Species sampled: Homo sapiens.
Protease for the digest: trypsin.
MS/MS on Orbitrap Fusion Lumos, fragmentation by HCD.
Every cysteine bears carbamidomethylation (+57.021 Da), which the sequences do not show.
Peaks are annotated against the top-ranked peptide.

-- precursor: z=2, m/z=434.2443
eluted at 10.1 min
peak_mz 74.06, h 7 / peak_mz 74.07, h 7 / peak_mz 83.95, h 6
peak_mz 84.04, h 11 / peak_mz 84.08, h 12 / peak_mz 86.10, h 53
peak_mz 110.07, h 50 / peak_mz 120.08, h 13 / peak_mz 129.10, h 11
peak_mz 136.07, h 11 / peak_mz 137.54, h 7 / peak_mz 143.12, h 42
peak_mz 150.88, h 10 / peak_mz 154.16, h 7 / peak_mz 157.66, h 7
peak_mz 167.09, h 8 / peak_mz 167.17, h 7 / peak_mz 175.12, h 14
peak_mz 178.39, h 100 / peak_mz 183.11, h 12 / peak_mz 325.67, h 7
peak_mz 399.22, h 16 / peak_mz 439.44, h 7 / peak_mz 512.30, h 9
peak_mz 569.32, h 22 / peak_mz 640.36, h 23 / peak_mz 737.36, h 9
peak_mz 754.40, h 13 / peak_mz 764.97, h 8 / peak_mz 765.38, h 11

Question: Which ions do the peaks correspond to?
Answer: {"y1": 175.12, "y3": 399.22, "y4": 512.30, "y5": 569.32, "y6": 640.36, "y7": 754.40, "y7-NH3": 737.36, "imm(L/I)": 86.10, "imm(H)": 110.07}

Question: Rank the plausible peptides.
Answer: LNAGIHSR
Confidence in the match: 0.99

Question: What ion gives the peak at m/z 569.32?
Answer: The signal at m/z 569.32 corresponds to y5, namely the last 5 residues (GIHSR), charge 1+.

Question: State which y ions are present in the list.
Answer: y1, y3, y4, y5, y6 and y7.

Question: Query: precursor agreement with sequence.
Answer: +2.1 ppm, based on a calculated m/z of 434.2434.

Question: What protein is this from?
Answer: Carboxypeptidase A4 (CPA4, Q9UI42), residues 176 to 183.